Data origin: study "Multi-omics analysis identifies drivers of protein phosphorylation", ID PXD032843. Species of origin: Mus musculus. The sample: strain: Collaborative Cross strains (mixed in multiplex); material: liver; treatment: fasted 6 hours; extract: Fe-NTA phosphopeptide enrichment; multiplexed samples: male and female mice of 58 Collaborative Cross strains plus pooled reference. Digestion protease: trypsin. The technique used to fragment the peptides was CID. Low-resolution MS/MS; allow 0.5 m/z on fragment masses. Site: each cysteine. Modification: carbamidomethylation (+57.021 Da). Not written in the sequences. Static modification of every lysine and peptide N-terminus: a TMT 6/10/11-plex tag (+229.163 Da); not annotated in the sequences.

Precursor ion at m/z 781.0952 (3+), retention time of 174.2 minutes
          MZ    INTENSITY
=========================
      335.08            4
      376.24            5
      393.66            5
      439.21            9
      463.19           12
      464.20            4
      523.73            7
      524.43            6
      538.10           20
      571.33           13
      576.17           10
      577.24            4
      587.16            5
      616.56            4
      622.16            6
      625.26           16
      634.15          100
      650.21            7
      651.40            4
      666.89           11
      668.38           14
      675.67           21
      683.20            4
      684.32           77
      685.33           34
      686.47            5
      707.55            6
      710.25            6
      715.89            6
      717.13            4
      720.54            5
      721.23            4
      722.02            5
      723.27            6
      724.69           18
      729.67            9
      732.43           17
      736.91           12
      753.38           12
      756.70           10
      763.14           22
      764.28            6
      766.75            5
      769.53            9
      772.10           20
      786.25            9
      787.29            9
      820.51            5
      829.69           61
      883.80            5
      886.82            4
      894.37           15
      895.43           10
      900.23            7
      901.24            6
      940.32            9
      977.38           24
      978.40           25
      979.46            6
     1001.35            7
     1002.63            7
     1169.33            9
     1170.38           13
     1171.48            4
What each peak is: 335.08 (y2), 463.19 (y3), 576.17 (y4), 786.25 (y6), 393.66 (y6++), 900.23 (y7), 1001.35 (y8), 1169.33 (y10), 634.15 (y11++), 724.69 (y12++), 829.69 (y14++), 571.33 (b3), 684.32 (b4), 894.37 (b6), 940.32 (b15++), 977.38 (b7-H3PO4), 729.67 (b12-H3PO4++), 769.53 (b12-H2O++), 753.38 (a5), 464.20 (y3 M+1), 577.24 (y4 M+1), 685.33 (b4 M+1), 895.43 (b6 M+1)
Proposed peptide: DLLLPIT(ph)PPATNPLLQCR 0.80; DLLLPITPPAT(ph)NPLLQCR 0.10
The fragments leave the site open.
From protein: Mitochondrial amidoxime-reducing component 1 (Mtarc1, Q9CW42); Measured neutral mass: 2340.264 Da